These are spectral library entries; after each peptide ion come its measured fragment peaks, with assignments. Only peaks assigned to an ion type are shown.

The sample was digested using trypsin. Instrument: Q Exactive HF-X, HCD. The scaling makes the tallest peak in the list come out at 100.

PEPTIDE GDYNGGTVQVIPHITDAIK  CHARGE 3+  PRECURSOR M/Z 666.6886
  101.072   4 (imm(Q))
  110.073   3 (imm(H))
  129.104   14 (y1-H2O)
  130.088   6 (y1-NH3)
  136.077   100 (imm(Y))
  145.063   3 (a2)
  147.115   14 (y1)
  172.074   4 (internal-NG)
  173.058   6 (b2)
  173.131   3 (internal-TV-CO)
  185.167   6 (internal-VI-CO)
  201.126   3 (internal-TV)
  213.162   5 (internal-VI)
  216.100   4 (internal-GGT)
  228.137   12 (internal-VQ)
  235.123   3 (internal-PH)
  258.147   6 (internal-GTV)
  260.200   3 (y2)
  278.117   11 (internal-YN)
  327.207   6 (internal-VQV)
  331.238   6 (y3)
  336.123   6 (b3)
  341.223   4 (internal-QVI)
  399.234   4 (y7^2)
  428.256   3 (y4-H2O)
  447.761   13 (y8^2)
  504.304   3 (y9^2)
  547.315   6 (y5)
  564.283   3 (internal-PHITD)
  608.865   3 (y11-H2O^2)
  609.359   8 (y11-NH3^2)
  617.871   3 (y11^2)
  635.321   5 (internal-PHITDA)
  660.403   5 (y6)
  774.948   5 (y15^2)
  775.451   6 (y15^2 13C)
  831.976   3 (y16^2)
  894.515   57 (y8)
  1007.599   14 (y9)
  1106.670   10 (y10)
  1217.706   4 (y11-NH3)
  1234.726   5 (y11)
P(correct): 0.99